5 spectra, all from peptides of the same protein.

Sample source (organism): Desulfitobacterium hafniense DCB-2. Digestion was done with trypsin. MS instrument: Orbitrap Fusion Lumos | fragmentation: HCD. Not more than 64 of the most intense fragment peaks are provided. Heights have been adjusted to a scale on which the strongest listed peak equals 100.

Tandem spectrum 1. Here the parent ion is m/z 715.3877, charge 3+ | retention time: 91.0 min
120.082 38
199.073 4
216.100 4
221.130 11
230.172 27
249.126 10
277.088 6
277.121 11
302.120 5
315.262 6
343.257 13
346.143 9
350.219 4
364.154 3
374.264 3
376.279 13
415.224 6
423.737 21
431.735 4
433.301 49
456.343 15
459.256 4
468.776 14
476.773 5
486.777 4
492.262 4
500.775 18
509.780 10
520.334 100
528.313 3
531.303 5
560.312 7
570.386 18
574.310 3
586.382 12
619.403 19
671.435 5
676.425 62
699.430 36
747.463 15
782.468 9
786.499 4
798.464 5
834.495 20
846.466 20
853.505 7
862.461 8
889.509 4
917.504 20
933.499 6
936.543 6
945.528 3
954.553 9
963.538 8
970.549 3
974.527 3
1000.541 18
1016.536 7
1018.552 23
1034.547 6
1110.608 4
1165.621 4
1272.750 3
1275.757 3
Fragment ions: {"376.279": "y1", "433.301": "y2", "520.334": "y3", "619.403": "y4", "676.425": "y5", "747.463": "y6", "834.495": "y7", "963.538": "y8", "1110.608": "y9", "343.257": "b1", "456.343": "b2", "570.386": "b3", "699.430": "b4", "862.461": "b5", "933.499": "b6", "1034.547": "b7", "945.528": "y8-H2O", "1016.536": "b7-H2O", "315.262": "a1", "671.435": "a4", "216.100": "internal SAG", "221.130": "internal TF-CO", "249.126": "internal TF", "277.121": "internal FE", "346.143": "internal FES-H2O", "364.154": "internal FES", "120.082": "imm F", "230.172": "tag ion"}
Matches:
* [TMT6plex]-ILNEM[Dioxidation]ATFESAGVSGK[TMT6plex] [fairly high]

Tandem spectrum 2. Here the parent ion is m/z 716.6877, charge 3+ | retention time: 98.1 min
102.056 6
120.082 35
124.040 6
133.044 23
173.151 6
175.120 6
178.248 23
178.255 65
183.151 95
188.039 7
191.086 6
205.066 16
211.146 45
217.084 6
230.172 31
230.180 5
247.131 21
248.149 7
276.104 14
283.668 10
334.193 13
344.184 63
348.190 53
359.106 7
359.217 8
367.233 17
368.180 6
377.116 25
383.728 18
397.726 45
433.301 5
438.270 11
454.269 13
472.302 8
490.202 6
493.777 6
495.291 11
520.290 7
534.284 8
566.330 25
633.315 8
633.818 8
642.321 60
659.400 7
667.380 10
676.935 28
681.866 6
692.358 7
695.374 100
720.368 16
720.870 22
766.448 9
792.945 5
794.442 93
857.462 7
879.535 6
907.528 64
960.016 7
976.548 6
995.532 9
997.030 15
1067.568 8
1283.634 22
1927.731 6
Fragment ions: {"247.131": "y2", "344.184": "y3", "367.233": "b1", "438.270": "b2", "495.291": "b3", "248.149": "b3 2+", "566.330": "b4", "283.668": "b4 2+", "695.374": "b5", "348.190": "b5 2+", "794.442": "b6", "397.726": "b6 2+", "907.528": "b7", "454.269": "b7 2+", "1067.568": "b8", "534.284": "b8 2+", "1283.634": "b10", "642.321": "b10 2+", "720.368": "b12 2+", "633.315": "b10-H2O 2+", "667.380": "a5", "766.448": "a6", "879.535": "a7", "183.151": "internal PL-CO", "205.066": "internal GM[Oxidation]", "211.146": "internal PL", "217.084": "internal TD", "276.104": "internal GM[Oxidation]A", "359.106": "internal C[Carbamidomethyl]TD-H2O", "377.116": "internal C[Carbamidomethyl]TD", "490.202": "internal IC[Carbamidomethyl]TD", "102.056": "imm E", "120.082": "imm F", "133.044": "imm C(cam)", "230.172": "tag ion", "633.818": "b10-H2O 2+ M+1", "720.870": "b12 2+ M+1"}
Matches:
* [TMT6plex]-HAGAEVIC[Carbamidomethyl]TDVGM[Oxidation]AFPLD [high]

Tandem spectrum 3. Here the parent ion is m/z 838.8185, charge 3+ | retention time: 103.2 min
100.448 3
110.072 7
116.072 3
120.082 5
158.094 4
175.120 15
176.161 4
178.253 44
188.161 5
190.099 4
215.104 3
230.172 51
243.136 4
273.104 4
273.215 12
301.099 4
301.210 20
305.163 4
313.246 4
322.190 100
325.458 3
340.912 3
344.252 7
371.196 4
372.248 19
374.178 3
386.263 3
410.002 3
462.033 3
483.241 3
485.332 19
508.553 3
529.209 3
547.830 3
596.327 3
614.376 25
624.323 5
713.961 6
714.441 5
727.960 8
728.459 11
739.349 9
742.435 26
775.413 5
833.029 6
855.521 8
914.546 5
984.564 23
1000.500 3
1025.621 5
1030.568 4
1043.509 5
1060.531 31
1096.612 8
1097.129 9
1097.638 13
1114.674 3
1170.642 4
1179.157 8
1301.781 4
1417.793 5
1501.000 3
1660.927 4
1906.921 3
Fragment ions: {"175.120": "y1", "322.190": "y2", "1060.531": "y8", "1417.793": "y9", "301.210": "b1", "372.248": "b2", "485.332": "b3", "614.376": "b4", "742.435": "b5", "855.521": "b6", "984.564": "b7", "727.960": "b9 2+", "833.029": "b11 2+", "914.546": "b12 2+", "1097.129": "b15 2+", "158.094": "y1-NH3", "305.163": "y2-NH3", "1043.509": "y8-NH3", "273.215": "a1", "344.252": "a2", "714.441": "a5", "243.136": "internal LE", "273.104": "internal M[Dioxidation]H-CO", "301.099": "internal M[Dioxidation]H", "371.196": "internal LEQ", "374.178": "internal PIM[Dioxidation]", "529.209": "internal M[Dioxidation]HLD", "624.323": "internal PIM[Dioxidation]HL", "739.349": "internal PIM[Dioxidation]HLD", "110.072": "imm H", "120.082": "imm F", "230.172": "tag ion", "728.459": "b9 2+ M+1", "1097.638": "b15 2+ M+1"}
Matches:
* [TMT6plex]-AALEQLELK[TMT6plex]PIM[Dioxidation]HLDFR [fairly high]

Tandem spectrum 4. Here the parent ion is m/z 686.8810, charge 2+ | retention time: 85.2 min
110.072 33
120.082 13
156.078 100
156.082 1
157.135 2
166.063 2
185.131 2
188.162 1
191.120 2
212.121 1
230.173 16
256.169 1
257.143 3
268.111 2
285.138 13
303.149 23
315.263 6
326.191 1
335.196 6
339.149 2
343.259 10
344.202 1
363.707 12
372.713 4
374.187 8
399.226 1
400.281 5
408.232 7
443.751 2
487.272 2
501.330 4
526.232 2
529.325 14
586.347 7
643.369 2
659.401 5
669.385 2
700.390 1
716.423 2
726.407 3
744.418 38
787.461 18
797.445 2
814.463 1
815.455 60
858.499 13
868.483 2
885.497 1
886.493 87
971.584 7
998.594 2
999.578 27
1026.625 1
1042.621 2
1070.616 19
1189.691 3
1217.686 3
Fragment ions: {"156.078": "y1", "303.149": "y2", "374.187": "y3", "487.272": "y4", "343.259": "b1", "400.281": "b2", "529.325": "b3", "586.347": "b4", "744.418": "b6", "815.455": "b7", "886.493": "b8", "999.578": "b9", "1070.616": "b10", "1217.686": "b11", "285.138": "y2-H2O", "669.385": "b5-H2O", "726.407": "b6-H2O", "797.445": "b7-H2O", "868.483": "b8-H2O", "315.263": "a1", "501.330": "a3", "716.423": "a6", "787.461": "a7", "858.499": "a8", "971.584": "a9", "1042.621": "a10", "1189.691": "a11", "157.135": "internal AI-CO", "185.131": "internal AI", "256.169": "internal AAI", "110.072": "imm H", "120.082": "imm F", "230.173": "tag ion"}
Matches:
* [TMT6plex]-LGEGTGAAIAFH [high]

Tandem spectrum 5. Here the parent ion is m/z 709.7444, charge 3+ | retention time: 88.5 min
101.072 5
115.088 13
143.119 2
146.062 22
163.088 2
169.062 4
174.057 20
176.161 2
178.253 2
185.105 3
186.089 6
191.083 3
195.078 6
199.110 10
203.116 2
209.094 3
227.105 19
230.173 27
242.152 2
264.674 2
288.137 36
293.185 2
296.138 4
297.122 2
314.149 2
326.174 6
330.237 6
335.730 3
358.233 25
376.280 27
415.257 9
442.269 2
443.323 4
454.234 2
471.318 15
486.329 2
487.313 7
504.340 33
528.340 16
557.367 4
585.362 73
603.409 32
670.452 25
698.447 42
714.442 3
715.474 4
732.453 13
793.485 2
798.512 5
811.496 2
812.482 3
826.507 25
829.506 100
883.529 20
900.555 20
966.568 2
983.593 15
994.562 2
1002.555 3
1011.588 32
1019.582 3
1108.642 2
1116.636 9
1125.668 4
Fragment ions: {"376.280": "y1", "504.340": "y2", "603.409": "y3", "732.453": "y4", "829.506": "y5", "415.257": "y5 2+", "1019.582": "y6", "1116.636": "y7", "358.233": "b1", "471.318": "b2", "528.340": "b3", "585.362": "b4", "698.447": "b5", "826.507": "b6", "883.529": "b7", "1011.588": "b8", "1108.642": "b9", "486.329": "y2-H2O", "487.313": "y2-NH3", "714.442": "y4-H2O", "811.496": "y5-H2O", "812.482": "y5-NH3", "1002.555": "y6-NH3", "994.562": "b8-NH3", "330.237": "a1", "443.323": "a2", "557.367": "a4", "670.452": "a5", "798.512": "a6", "983.593": "a8", "186.089": "internal QG", "199.110": "internal PE-CO", "209.094": "internal PE-H2O", "227.105": "internal PE", "242.152": "internal IQ", "288.137": "internal PW[Trp->Kynurenin]", "314.149": "internal QGQ", "326.174": "internal PEV", "454.234": "internal PEVQ", "101.072": "imm Q", "230.173": "tag ion"}
Matches:
* [TMT6plex]-QLGGIQGQPW[Trp->Kynurenin]PEVQK[TMT6plex] [fairly high]

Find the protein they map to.
Nicotinate-nucleotide--dimethylbenzimidazole phosphoribosyltransferase (cobT, B8G2F3).

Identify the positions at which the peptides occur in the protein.
QLGGIQGQPWPEVQK (63-77), HAGAEVICTDVGMAFPLD (122-139), AALEQLELKPIMHLDFR (316-332), LGEGTGAAIAFH (333-344), ILNEMATFESAGVSGK (352-367).

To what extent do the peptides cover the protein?
The covered part amounts to 78 of 368 residues (21%).